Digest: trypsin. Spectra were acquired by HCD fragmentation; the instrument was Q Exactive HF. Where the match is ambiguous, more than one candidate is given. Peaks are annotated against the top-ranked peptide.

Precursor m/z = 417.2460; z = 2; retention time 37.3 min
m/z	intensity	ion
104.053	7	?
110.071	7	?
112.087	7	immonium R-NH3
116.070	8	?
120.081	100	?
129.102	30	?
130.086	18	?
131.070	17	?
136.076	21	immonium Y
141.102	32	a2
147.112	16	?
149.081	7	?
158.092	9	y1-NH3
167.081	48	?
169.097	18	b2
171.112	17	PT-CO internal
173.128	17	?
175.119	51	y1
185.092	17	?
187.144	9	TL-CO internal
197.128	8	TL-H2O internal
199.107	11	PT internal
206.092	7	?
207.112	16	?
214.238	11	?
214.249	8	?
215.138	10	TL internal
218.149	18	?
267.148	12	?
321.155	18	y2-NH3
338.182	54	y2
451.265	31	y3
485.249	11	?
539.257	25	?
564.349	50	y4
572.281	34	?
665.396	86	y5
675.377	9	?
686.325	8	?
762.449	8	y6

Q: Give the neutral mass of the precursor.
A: 832.477 Da, obtained as 2 × (m/z − 1.00728).

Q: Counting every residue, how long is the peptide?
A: A total of 7 residues.

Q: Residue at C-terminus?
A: R (arginine).

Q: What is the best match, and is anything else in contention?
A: APTLIYR
Match confidence: very high
Other possibilities: nothing close

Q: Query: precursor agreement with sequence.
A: Since the calculated m/z is 417.2476, the error works out to -3.9 ppm.